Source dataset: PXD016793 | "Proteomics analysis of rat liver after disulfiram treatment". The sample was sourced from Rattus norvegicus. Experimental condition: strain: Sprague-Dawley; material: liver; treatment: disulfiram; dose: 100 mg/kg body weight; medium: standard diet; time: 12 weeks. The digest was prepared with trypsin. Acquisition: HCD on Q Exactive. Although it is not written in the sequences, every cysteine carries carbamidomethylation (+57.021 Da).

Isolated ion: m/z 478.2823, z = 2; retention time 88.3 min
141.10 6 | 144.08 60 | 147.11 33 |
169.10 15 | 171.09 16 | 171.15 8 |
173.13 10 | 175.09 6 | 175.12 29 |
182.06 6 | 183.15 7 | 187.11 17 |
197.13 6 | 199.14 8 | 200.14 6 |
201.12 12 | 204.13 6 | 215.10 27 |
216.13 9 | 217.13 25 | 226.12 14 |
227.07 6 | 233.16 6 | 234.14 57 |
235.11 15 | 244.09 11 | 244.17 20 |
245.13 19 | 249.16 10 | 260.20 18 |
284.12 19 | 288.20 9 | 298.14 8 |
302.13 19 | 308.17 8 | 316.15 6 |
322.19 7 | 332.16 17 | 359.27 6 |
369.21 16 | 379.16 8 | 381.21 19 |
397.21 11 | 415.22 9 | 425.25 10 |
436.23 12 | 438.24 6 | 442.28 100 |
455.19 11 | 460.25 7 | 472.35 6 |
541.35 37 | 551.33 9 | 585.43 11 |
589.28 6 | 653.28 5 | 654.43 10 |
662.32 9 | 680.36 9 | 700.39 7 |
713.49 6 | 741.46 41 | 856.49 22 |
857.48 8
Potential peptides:
#1 VDSLVPIGR: 99%
Mods: none
Monoisotopic mass: 954.5498 Da
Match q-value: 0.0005
Cleavage: one end was not made by the enzyme
Interpreted peaks: 175.12: y1; 187.11: a2; 215.10: b2; 284.12: b3-H2O; 298.14: DSL-H2O internal; 302.13: b3; 316.15: DSL internal; 397.21: b4-H2O; 415.22: b4; 425.25: y4-NH3; 442.28: y4; 541.35: y5; 654.43: y6; 741.46: y7; 856.49: y8